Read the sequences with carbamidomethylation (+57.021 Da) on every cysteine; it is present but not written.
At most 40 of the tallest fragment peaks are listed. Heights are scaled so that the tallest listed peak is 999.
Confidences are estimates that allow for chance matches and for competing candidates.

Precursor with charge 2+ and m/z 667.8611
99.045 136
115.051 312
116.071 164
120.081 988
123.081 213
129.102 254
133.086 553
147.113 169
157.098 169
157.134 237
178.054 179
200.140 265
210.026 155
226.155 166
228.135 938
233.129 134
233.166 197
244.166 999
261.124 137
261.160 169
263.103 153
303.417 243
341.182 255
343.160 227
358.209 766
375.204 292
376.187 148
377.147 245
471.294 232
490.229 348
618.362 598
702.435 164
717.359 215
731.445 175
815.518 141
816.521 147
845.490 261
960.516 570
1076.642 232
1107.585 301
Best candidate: [Carbamyl]-ALFDNLFLNPK (confidence 0.90)
Mods: carbamylation on the N-terminus
Elemental formula: C63H95N15O17
Monoisotopic mass: 1333.7030 Da
Mass error: +3.5 ppm
Matched intensity: 75%
Bond coverage: 10 of 10
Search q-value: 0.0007
Precursor neutral mass: 1333.708 Da
Interpreted peaks: 115.05 b1; 120.08 immonium F; 129.10 y1-H2O; 147.11 y1; 200.14 a2; 226.16 y2-H2O; 228.14 b2; 233.17 internal LF-CO; 244.17 y2; 261.16 internal LF; 263.10 internal FD; 341.18 y3-NH3; 343.16 internal DNL; 358.21 y3; 375.20 b3; 376.19 internal LFD; 377.15 internal FDN; 471.29 y4; 490.23 b4; 618.36 y5; 717.36 b6; 731.45 y6; 845.49 y7; 960.52 y8; 1107.59 y9

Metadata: Source species: Candidatus Nitrospira inopinata. Digest: trypsin. Tandem mass spectra were obtained on Q Exactive HF by means of HCD fragmentation.